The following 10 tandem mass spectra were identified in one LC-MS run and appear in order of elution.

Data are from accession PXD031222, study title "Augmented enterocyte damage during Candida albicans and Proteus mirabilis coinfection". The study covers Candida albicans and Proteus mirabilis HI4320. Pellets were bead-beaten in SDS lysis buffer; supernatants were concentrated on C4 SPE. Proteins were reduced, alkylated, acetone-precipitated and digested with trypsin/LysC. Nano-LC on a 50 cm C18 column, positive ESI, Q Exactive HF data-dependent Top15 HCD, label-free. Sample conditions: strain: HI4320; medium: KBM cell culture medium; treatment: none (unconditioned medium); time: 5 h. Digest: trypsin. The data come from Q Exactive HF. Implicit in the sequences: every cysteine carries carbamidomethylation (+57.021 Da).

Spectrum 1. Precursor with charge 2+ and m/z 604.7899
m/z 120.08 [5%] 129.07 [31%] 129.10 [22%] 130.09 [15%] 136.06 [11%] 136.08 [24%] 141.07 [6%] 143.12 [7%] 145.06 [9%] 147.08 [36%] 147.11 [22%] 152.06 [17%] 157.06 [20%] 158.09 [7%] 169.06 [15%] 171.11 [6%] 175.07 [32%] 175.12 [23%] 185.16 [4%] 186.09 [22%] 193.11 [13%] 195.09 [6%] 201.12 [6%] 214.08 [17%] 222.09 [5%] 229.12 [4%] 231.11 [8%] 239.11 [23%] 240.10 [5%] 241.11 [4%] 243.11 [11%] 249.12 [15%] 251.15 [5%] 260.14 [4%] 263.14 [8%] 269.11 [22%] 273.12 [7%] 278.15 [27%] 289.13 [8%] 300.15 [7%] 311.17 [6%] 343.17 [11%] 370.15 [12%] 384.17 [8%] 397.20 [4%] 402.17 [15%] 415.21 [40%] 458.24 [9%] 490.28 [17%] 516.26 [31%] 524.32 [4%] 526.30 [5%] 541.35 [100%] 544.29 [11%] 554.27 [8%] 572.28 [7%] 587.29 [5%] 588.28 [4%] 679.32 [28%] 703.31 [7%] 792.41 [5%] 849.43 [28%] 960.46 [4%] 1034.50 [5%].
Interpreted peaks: y1 +K at 147.11 | y2 +M at 278.15 | y3 +H at 415.21 | y4 +T at 516.26 | y5 +Y at 679.32 | y6 +L at 792.41 | y7 +G at 849.43 | b2 +SS at 175.07 | y1-H2O at 129.10 | y1-NH3 at 130.09 | y2-H2O at 260.14 | y3-H2O at 397.20 | y8-NH3 at 960.46 | b2-H2O at 157.06 | b3-H2O at 214.08 | a2 at 147.08 | int GQG at 243.11 | int SGQ at 273.12 | int THM at 370.15 | int YTH-H2O at 384.17 | int YTH at 402.17 | Y immonium at 136.08
Assignment: SSGQGLYTHMK
Confidence: 0.99
Close rivals: none found

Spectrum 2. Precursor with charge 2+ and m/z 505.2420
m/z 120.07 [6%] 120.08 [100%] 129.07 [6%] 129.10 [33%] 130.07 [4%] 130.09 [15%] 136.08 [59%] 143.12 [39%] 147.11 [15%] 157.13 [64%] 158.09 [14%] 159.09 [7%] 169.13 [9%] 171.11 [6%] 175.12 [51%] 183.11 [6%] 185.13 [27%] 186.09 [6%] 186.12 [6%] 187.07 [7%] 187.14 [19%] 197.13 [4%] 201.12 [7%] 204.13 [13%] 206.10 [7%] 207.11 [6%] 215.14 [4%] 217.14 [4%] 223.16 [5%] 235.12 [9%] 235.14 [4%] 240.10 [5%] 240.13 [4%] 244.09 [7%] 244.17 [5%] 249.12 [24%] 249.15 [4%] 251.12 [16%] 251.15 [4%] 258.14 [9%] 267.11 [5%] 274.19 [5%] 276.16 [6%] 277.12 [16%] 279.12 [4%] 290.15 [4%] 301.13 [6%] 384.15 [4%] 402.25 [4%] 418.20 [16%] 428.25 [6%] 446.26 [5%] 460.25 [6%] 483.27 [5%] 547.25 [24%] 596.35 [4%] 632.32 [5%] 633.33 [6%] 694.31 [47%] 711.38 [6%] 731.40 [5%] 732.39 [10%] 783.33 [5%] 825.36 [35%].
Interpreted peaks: y1 +R at 175.12 | y2 +D at 290.15 | y3 +Q at 418.20 | y4 +E at 547.25 | y5 +F at 694.31 | y6 +M at 825.36 | b2 +AL at 185.13 | y1-NH3 at 158.09 | a2 at 157.13 | int QD at 244.09 | int FE-CO at 249.12 | int MF-CO at 251.12 | int FE at 277.12 | int MF at 279.12 | F immonium at 120.08
Assignment: ALMFEQDR
Confidence: 0.99
Close rivals: none found

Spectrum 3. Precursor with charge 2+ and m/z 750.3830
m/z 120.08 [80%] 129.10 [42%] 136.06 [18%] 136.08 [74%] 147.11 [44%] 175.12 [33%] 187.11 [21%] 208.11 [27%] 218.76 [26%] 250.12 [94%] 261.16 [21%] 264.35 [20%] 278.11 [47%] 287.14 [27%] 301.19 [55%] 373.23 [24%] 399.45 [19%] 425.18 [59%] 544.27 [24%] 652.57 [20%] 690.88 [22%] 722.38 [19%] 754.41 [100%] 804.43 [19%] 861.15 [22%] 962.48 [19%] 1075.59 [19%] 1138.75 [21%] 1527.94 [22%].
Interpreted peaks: y1 +K at 147.11 | y3 +GP at 301.19 | y5 +QN(+0.98) at 544.27 | y7 +PL at 754.41 | y10 +LAH at 1075.59 | b2 +NY at 278.11 | b3 +F at 425.18 | y1-H2O at 129.10 | a2 at 250.12 | int FL at 261.16 | F immonium at 120.08 | Y immonium at 136.08
Assignment: NYFLAHPLQN(+0.98)GPK
Confidence: 0.98
Close rivals: none found

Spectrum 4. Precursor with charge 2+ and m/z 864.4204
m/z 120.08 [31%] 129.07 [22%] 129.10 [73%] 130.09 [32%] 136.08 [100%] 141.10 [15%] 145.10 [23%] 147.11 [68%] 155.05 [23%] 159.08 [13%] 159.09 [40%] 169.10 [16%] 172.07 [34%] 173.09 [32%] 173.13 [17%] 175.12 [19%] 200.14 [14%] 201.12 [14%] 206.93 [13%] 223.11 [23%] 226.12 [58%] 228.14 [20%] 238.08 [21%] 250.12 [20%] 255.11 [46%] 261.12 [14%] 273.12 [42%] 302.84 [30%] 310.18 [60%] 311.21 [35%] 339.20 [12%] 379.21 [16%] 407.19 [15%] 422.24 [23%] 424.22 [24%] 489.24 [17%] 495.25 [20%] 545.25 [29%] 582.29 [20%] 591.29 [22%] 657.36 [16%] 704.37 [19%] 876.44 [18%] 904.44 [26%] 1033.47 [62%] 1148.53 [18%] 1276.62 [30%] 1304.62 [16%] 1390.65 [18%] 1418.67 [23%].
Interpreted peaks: y1 +K at 147.11 | y2 +Y at 310.18 | y3 +N at 424.22 | y4 +A at 495.25 | y5 +S at 582.29 | b4 at 545.25 | b7 +PYV at 904.44 | b8 +E at 1033.47 | b11 +ISA at 1304.62 | b12 +N at 1418.67 | y1-H2O at 129.10 | y1-NH3 at 130.09 | y3-NH3 at 407.19 | a7 at 876.44 | int SAN-H2O at 255.11 | int SAN at 273.12 | int PYVE at 489.24 | Y immonium at 136.08 | W immonium at 159.09
Assignment: DSWRPYVEISANYK
Confidence: 0.99
Close rivals: none found

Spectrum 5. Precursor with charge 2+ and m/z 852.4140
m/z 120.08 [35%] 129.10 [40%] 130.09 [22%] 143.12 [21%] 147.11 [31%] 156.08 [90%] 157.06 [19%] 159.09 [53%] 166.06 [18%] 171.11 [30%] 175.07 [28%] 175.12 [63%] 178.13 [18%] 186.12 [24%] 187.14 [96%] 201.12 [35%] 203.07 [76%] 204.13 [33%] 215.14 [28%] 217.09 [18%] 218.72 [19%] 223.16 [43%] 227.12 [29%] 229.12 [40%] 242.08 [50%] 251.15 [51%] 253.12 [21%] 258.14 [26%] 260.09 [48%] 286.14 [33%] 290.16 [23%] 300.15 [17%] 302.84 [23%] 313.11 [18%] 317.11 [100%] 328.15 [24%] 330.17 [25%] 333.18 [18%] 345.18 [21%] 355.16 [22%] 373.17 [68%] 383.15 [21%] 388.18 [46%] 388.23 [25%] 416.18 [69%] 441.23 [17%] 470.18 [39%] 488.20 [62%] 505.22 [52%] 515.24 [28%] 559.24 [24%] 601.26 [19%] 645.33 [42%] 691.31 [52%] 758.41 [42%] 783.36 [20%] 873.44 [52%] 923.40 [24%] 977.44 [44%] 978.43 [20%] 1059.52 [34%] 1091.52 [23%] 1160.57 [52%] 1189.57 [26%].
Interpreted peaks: y1 +K at 147.11 | y2 +G at 204.13 | y3 +E at 333.18 | y5 +GD at 505.22 | y6 +W at 691.31 | y9 +GTQ at 977.44 | y11 +VL at 1189.57 | b2 +SN(+0.98) at 203.07 | b3 +N at 317.11 | b4 +V at 416.18 | b5 +V at 515.24 | y1-H2O at 129.10 | y1-NH3 at 130.09 | y2-H2O at 186.12 | y5-NH3 at 488.20 | a2 at 175.07 | a4 at 388.18 | W immonium at 159.09
Assignment: SN(+0.98)NVVVLGTQWGDEGK
Confidence: 0.90
Close rivals: SNN(+0.98)VVVLGTQWGDEGK, 0.05

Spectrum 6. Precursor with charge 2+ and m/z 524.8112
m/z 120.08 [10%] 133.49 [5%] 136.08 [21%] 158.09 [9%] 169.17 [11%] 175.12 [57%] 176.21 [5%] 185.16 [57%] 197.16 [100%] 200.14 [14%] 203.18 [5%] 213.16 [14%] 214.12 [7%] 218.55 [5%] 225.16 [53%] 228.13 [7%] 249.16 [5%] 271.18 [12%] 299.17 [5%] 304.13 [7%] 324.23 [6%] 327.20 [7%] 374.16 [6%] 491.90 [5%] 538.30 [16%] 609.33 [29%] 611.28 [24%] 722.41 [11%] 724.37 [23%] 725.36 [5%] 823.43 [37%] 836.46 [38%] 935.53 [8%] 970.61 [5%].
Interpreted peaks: y1 +R at 175.12 | y4 +SYI at 538.30 | y5 +A at 609.33 | y6 +L at 722.41 | y7 +N at 836.46 | y8 +V at 935.53 | b2 +IV at 213.16 | b3 +N at 327.20 | y1-NH3 at 158.09 | y2-NH3 at 271.18 | a2 at 185.16 | int NL-CO at 200.14 | int VN at 214.12 | int NL at 228.13 | Y immonium at 136.08
Assignment: IVNLASYIR
Confidence: 0.99
Close rivals: none found

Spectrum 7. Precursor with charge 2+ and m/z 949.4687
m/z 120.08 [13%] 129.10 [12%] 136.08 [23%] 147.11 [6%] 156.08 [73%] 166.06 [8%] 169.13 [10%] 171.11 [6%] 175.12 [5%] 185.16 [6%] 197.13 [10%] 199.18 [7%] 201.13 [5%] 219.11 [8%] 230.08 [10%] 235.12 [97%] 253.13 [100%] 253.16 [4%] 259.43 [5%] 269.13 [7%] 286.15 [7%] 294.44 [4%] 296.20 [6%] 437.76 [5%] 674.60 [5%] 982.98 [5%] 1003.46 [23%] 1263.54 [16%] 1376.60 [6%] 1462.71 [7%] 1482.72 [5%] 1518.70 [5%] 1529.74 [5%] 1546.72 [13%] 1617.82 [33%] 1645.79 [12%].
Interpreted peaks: y1 +H at 156.08 | y2 +P at 253.13 | b2 +ER at 286.15 | b9 at 1003.46 | b11 +ME at 1263.54 | b12 +L at 1376.60 | b14 +IG at 1546.72 | b15 +V at 1645.79 | y2-H2O at 235.12 | b2-NH3 at 269.13 | b14-NH3 at 1529.74 | int VP-CO at 169.13 | int IG at 171.11 | int VP at 197.13 | int FA at 219.11 | F immonium at 120.08
Assignment: ERPGVMFADMELIGVPH
Confidence: 0.90
Close rivals: none found

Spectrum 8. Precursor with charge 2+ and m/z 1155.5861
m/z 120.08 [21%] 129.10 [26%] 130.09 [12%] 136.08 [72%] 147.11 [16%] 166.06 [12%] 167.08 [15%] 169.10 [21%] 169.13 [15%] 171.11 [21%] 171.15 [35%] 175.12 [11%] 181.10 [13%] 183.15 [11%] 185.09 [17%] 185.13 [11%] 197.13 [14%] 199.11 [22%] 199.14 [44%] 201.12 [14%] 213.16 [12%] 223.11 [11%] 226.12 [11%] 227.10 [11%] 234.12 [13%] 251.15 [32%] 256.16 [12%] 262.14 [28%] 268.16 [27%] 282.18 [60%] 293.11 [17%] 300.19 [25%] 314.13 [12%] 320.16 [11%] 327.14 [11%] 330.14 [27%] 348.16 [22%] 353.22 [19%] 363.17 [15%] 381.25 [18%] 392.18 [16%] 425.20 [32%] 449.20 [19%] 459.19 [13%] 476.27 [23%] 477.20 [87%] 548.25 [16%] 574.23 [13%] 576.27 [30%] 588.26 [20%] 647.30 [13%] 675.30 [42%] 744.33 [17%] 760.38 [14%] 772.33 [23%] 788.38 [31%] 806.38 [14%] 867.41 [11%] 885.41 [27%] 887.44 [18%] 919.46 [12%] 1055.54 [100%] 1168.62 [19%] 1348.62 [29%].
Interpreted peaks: y1 +K at 147.11 | y2 +D at 262.14 | y3 +Y at 425.20 | y4 +Y at 588.26 | y5 +S at 675.30 | y6 +L at 788.38 | y7 +V at 887.44 | y9 +PA at 1055.54 | y10 +I at 1168.62 | b2 +VV at 199.14 | b3 +T at 300.19 | y1-H2O at 129.10 | y1-NH3 at 130.09 | b3-H2O at 282.18 | b4-H2O at 353.22 | a2 at 171.15 | int PAV at 268.16 | int PTN(+0.98) at 314.13 | int GIIP at 381.25 | Y immonium at 136.08
Assignment: VVTAPTN(+0.98)GACGIIPAVLSYYDK
Confidence: 0.90
Close rivals: none found

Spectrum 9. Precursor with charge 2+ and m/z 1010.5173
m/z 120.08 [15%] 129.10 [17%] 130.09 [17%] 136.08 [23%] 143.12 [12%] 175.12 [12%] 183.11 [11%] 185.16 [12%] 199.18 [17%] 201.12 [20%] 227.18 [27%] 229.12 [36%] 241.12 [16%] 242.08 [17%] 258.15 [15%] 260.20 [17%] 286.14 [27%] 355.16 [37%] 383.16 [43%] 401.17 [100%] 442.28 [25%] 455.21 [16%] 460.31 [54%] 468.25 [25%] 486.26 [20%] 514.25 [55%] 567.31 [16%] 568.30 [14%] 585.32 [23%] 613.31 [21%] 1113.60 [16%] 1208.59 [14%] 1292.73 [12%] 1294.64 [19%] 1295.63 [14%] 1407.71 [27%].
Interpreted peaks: y2 +LK at 260.20 | y4 +SL at 460.31 | y13 at 1294.64 | y14 +L at 1407.71 | b3 +N(+0.98)GL at 286.14 | b4 +D at 401.17 | b5 +L at 514.25 | b6 +V at 613.31 | y1-H2O at 129.10 | y1-NH3 at 130.09 | b4-H2O at 383.16 | a3 at 258.15 | a5 at 486.26 | a6 at 585.32 | int LS-H2O at 183.11 | int LL-CO at 199.18 | int LS at 201.12 | int LL at 227.18 | int LD at 229.12
Assignment: N(+0.98)GLDLVLSGDTGSCAVSLLK
Confidence: 0.85
Close rivals: none found

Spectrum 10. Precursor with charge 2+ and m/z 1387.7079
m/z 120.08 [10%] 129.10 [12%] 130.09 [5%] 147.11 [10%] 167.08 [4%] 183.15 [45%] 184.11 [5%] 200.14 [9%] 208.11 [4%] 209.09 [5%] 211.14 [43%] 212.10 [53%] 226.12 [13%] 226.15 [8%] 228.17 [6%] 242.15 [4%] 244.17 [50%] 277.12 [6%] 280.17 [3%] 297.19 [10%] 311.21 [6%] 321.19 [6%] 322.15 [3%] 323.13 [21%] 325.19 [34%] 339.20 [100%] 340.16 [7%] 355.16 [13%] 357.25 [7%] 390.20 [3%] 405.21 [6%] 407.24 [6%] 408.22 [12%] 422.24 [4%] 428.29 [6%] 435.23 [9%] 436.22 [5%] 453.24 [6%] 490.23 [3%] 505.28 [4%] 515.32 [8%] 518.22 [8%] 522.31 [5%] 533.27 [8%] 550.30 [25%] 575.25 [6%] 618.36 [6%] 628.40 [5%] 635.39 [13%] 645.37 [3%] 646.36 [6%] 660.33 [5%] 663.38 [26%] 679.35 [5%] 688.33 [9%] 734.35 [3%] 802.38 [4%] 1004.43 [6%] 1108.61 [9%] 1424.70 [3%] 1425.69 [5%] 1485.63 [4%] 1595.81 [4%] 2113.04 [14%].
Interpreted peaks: y1 +K at 147.11 | y2 +P at 244.17 | y3 +L at 357.25 | y4 +A at 428.29 | y5 +S at 515.32 | y6 +L at 628.40 | y10 at 1108.61 | y13 +NSD at 1424.70 | b2 +PI at 211.14 | b3 +Q at 339.20 | b5 +PN at 550.30 | b6 +I at 663.38 | y1-H2O at 129.10 | y1-NH3 at 130.09 | y2-H2O at 226.15 | b3-H2O at 321.19 | b5-NH3 at 533.27 | b6-H2O at 645.37 | b6-NH3 at 646.36 | a2 at 183.15 | a3 at 311.21 | a5 at 522.31 | a6 at 635.39 | int PN-CO at 184.11 | int PN at 212.10 | int QP at 226.12 | int IQ at 242.15 | int FE at 277.12 | int PNI at 325.19 | int QPN at 340.16 | int PGAE at 355.16 | int FEL at 390.20 | int PNIP at 422.24 | int IQPN at 453.24 | int PGAEY at 518.22 | int PGAEYG at 575.25 | F immonium at 120.08
Assignment: PIQPNIPGAEYGINSDGFFELSALPK
Confidence: 0.90
Close rivals: none found